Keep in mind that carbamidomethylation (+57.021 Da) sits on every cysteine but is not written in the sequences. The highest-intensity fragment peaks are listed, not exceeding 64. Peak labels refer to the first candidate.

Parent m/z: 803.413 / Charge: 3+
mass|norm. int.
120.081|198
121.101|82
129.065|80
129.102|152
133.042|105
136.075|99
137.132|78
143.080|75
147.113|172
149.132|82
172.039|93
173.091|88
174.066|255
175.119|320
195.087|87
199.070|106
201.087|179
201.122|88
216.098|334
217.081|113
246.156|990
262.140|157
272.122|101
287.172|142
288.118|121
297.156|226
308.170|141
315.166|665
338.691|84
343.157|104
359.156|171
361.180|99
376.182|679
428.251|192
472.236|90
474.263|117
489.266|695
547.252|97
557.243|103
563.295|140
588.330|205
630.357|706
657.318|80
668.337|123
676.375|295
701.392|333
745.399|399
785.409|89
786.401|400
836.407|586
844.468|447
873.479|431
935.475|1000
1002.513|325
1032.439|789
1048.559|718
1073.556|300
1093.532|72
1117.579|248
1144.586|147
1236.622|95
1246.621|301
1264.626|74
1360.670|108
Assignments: 935.48 b9+ | 246.16 y2+ | 1048.56 b10+ | 630.36 y6+ | 836.41 b8+ | 873.48 y9+ | 701.39 y7+ | 1002.51 y10+ | 175.12 y1+ | 1246.62 b12-H2O+ | 1073.56 y11+ | 676.38 b7+ | 201.09 int. EA | 359.16 int. SEAA | 1144.59 y12+ | 287.17 y5++ | 308.17 b3+ | 563.30 b6+ | 668.34 b13++ | 288.12 int. SEA | 474.26 y4+ | 217.08 int. SE | 1360.67 y14+ | 199.07 int. SE-H2O | 133.04 immonium C(cam) | 272.12 int. EAA | 361.18 y3+ | 785.41 y8-NH3+ | 201.12 int. LS | 173.09 int. AT | 195.09 b2+ | 338.69 b7++ | 129.07 int. AG | 143.08 int. AA | 1264.63 b12+
Interpretation: HGLPSALCVLSEAAEATAGVLDAR
Posterior probability: 99%
Modified residues: only the fixed ones
Molecular formula: C102H170N30O35S
Theoretical neutral mass: 2407.2166 Da
Matched intensity: 55%

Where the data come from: The study covers Spodoptera frugiperda and Trichoplusia ni. The sample: strain: Sf21; material: cells; extract: tryptic peptides, high pH reversed-phase prefractionated; method: MaxQuant Andromeda peak list, HCD FTMS. The protease used was trypsin. Peaks come from MaxQuant's processed lists, in which most multiply charged fragments are given as 1+.